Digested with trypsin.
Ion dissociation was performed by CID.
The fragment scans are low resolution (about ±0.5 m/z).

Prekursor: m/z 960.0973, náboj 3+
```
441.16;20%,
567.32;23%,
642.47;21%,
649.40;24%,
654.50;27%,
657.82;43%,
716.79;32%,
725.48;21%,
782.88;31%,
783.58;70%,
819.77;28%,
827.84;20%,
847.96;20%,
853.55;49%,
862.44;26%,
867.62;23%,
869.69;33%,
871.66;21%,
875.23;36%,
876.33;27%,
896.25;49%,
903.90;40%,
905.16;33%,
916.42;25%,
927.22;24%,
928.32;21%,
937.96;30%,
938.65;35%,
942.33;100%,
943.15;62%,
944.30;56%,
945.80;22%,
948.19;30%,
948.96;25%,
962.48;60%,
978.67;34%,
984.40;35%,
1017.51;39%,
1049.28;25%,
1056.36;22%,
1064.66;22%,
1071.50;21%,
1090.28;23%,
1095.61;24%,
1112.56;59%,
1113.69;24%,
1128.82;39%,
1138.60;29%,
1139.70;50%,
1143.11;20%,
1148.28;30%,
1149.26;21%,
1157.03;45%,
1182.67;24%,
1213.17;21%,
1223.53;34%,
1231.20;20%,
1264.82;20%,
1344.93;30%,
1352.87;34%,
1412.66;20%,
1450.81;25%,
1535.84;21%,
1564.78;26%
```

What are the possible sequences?
1) VFLHPNAEDDPTLDWGSDSQAM[+15.9949]NFR (almost certain, 99%)

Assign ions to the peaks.
1128.82 -> y10, 984.40 -> y8, 1352.87 -> b24^2, 869.69 -> y7, 716.79 -> b13-18^2, 948.19 -> b17^2, 1138.60 -> b10, 654.50 -> y5, 1564.78 -> b14, 1049.28 -> b19^2, 725.48 -> b13^2, 1071.50 -> y9, 1143.11 -> y20^2

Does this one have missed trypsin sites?
Missed cleavages: none.

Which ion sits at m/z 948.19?
The identity of the m/z 948.19 peak is b17^2: the first 17 residues (VFLHPNAEDDPTLDWGS), charge 2+.

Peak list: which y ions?
y5, y7, y8, y9, y10 and y20.